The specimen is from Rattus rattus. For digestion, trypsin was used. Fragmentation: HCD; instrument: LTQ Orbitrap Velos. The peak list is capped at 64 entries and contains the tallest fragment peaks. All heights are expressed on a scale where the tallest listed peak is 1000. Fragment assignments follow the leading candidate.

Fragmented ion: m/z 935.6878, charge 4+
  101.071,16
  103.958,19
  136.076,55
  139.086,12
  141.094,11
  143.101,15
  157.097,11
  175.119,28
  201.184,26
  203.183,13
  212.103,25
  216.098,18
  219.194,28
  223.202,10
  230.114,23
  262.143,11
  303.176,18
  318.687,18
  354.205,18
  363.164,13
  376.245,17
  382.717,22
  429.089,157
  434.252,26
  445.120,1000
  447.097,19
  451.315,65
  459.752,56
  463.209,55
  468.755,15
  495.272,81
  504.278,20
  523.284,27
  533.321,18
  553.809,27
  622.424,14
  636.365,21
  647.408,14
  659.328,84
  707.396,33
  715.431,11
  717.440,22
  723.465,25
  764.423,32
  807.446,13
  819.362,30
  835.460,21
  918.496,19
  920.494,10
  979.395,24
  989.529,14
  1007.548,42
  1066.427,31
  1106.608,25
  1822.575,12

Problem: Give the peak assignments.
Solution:
175.119	y1 +R
303.176	y2 +Q
463.209	y3 +C[Carbamidomethyl]
659.328	y5 +PV
819.362	y6 +C[Carbamidomethyl]
979.395	y7 +C[Carbamidomethyl]
1066.427	y8 +S
376.245	b1 +[iTRAQ8plex]-A
523.284	b2 +M[Oxidation]
636.365	b3 +L
707.396	b4 +A
764.423	b5 +G
835.460	b6 +A
1007.548	b8 +TA
1106.608	b9 +V
918.496	b7-H2O
989.529	b8-H2O
212.103	internal GAT-H2O
230.114	internal GAT
363.164	internal SQF
101.071	imm Q
136.076	imm Y

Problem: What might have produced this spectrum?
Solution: [iTRAQ8plex]-AM[Oxidation]LAGATAVYSQFITQLTDENQSC[Carbamidomethyl]C[Carbamidomethyl]PVC[Carbamidomethyl]QR
Assignment confidence: very high

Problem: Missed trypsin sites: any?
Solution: None.

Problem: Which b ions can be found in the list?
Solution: b1, b2, b3, b4, b5, b6, b8 and b9.

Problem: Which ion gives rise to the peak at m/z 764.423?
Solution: Ion: b5. m/z: 764.423. Corresponds to the first 5 residues (AMLAG), charge 1+.